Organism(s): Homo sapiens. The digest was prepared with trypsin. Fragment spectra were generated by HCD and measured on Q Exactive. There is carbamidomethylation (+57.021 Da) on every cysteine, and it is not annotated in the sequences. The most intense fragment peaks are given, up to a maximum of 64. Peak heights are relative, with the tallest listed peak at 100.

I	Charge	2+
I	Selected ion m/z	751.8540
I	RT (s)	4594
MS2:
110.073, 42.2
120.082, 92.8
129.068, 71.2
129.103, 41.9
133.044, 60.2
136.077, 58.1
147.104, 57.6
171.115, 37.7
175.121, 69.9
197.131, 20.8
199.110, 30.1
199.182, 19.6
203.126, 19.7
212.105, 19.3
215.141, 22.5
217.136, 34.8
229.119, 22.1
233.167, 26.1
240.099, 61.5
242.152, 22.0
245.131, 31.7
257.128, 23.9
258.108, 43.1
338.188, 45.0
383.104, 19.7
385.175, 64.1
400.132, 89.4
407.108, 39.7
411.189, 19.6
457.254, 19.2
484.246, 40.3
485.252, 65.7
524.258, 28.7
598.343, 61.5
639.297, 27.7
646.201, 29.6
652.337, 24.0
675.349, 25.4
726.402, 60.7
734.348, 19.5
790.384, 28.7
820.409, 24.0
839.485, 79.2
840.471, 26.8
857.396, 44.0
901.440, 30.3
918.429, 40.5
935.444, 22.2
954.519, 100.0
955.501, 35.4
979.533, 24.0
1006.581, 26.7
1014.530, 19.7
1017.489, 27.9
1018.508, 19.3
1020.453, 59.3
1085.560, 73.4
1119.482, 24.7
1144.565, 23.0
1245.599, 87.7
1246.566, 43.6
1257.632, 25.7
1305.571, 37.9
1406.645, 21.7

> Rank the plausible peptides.
EQCMDLQLFYR (secure)

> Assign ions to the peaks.
- F immonium, 120.082
- C(cam) immonium, 133.044
- Y immonium, 136.077
- y1, 175.121
- b2-H2O, 240.099
- b2, 258.108
- y2, 338.188
- b3-H2O, 400.132
- int CMD, 407.108
- y3, 485.252
- y4, 598.343
- b5-H2O, 646.201
- y5, 726.402
- y6, 839.485
- y7, 954.519
- y8, 1085.560
- y9, 1245.599